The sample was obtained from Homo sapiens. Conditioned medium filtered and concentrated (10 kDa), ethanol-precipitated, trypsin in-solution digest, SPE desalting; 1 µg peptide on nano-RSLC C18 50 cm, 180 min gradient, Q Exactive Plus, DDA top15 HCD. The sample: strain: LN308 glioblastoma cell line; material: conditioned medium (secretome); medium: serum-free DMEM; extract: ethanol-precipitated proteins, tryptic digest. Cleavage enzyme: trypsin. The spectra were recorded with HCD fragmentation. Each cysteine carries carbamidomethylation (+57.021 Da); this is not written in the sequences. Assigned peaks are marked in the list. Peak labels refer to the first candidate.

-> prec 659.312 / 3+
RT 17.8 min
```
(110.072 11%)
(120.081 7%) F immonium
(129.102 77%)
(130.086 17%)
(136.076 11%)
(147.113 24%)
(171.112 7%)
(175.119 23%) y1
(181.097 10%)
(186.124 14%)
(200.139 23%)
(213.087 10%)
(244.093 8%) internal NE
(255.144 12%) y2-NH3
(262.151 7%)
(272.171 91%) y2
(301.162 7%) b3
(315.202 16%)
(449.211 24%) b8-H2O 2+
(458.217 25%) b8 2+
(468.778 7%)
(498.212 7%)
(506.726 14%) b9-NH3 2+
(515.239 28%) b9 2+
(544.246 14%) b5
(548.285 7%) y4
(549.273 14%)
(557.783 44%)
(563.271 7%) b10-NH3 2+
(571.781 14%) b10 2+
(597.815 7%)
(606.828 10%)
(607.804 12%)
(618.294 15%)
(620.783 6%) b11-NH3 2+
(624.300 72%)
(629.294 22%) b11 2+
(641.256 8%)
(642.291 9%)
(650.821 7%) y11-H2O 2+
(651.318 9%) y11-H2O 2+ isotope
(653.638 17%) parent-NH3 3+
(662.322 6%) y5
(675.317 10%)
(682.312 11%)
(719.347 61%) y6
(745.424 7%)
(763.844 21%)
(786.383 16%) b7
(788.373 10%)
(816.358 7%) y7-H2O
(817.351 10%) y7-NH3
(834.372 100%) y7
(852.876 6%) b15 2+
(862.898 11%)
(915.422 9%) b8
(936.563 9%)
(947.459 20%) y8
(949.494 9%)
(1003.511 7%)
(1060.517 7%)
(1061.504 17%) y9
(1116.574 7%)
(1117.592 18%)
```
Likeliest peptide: GSRNENKENIN[Deamidated]GNFEPR (confidence 99%)
PTMs: deamidation on N11
Molecular formula: C80H126N28O31
Bond coverage: 11 of 16
Species: Homo sapiens
Precursor neutral mass: 1974.914 Da